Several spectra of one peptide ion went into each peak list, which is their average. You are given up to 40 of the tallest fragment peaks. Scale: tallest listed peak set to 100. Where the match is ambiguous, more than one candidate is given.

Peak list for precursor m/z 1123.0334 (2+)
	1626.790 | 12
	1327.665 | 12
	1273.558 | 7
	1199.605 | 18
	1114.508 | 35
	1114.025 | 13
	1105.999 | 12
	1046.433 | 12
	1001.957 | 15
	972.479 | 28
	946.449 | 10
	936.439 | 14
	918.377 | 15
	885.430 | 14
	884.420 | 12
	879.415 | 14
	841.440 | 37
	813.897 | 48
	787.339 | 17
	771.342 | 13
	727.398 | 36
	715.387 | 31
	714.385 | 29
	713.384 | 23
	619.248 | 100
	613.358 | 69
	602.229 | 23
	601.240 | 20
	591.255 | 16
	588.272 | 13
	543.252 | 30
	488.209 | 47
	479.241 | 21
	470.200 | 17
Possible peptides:
1. EIMNMPAMQNLMNNPDLIR (high, 99%)
Modified residues: none
Elemental formula: C93H157N27O29S4
Theoretical neutral mass: 2244.0523 Da
Matched intensity: 74%
Stretches of unproven order: E1-I2, P6-A7, N10-L11, P15-R19
Fragment assignments: 619.248: b5, 613.358: y5, 813.897: y14^2, 488.209: b4, 841.440: y7, 727.398: y6, 1114.508: p-17^2, 972.479: y8, 602.229: b5-17, 601.240: b5-18, 1199.605: y10, 470.200: b4-18, 787.339: b7, 591.255: a5, 918.377: b8, 1001.957: y17^2, 879.415: y15^2, 936.439: y16^2, 1327.665: y11, 1046.433: b9, 1626.790: y14, 1273.558: b11

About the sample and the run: Biological source: Zea mays. Fragmentation was carried out by CID.